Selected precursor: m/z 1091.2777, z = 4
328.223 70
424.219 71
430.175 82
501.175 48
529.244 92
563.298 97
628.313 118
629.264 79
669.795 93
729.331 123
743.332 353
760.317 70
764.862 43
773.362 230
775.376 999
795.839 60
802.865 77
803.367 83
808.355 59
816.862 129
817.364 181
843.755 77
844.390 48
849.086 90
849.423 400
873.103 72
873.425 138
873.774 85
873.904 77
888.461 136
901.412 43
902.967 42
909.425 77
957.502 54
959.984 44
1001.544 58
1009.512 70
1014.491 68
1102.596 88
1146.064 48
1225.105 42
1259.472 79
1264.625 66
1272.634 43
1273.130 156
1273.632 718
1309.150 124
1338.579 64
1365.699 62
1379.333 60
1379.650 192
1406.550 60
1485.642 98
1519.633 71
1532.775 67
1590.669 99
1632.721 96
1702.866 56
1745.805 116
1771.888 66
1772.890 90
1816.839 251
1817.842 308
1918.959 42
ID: LITEENEEEHNFFLAPGTC(pam)VVDTGITNSQTLIPDC(cam)QKK - low
Measured neutral mass: 4361.082 Da
Peak assignments:
328.223 70 b3
424.219 71 unknown
430.175 82 PGTC(pam) internal
501.175 48 PDC(cam)Q internal
529.244 92 PGTC(pam)V internal
563.298 97 y4
628.313 118 PGTC(pam)VV internal
629.264 79 unknown
669.795 93 b11++
729.331 123 unknown
743.332 353 b12++
760.317 70 unknown
764.862 43 unknown
773.362 230 unknown
775.376 999 y6
795.839 60 unknown
802.865 77 unknown
803.367 83 unknown
808.355 59 b13-NH3++
816.862 129 b13++
817.364 181 b13++ isotope
843.755 77 unknown
844.390 48 unknown
849.086 90 unknown
849.423 400 y23+++
873.103 72 y24+++
873.425 138 unknown
873.774 85 unknown
873.904 77 unknown
888.461 136 y7
901.412 43 unknown
902.967 42 unknown
909.425 77 unknown
957.502 54 unknown
959.984 44 y17++
1001.544 58 y8
1009.512 70 y18++
1014.491 68 unknown
1102.596 88 y9
1146.064 48 y20++
1225.105 42 y22++
1259.472 79 unknown
1264.625 66 y23-H2O++
1272.634 43 unknown
1273.130 156 unknown
1273.632 718 y23++
1309.150 124 y24++
1338.579 64 b11
1365.699 62 y25++
1379.333 60 unknown
1379.650 192 unknown
1406.550 60 unknown
1485.642 98 b12
1519.633 71 unknown
1532.775 67 y13
1590.669 99 unknown
1632.721 96 b13
1702.866 56 y15
1745.805 116 b14
1771.888 66 unknown
1772.890 90 unknown
1816.839 251 b15
1817.842 308 b15 isotope
1918.959 42 y17

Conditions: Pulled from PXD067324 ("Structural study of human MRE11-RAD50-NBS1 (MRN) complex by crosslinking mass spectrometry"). The sample originates from Homo sapiens. MRN (Expi293F) with 80 bp dsDNA, ATP and ATM crosslinked with BS3, SDS-PAGE, in-gel trypsin digestion, C18 StageTips; EASY-nLC 1200 55 cm C18 column, Orbitrap Exploris 480 DDA top10, stepped HCD; xiSEARCH crosslink search. Sample conditions: material: purified recombinant MRN complex with ATM and DNA; strain: Expi293F (expression host); treatment: BS3 crosslinking with 80 bp dsDNA, ATP and ATM; extract: in-gel trypsin digest. Protease used: trypsin. Spectra were acquired on Orbitrap Exploris 480. Where isotope peaks gave a fragment's charge, it was converted to its singly charged m/z.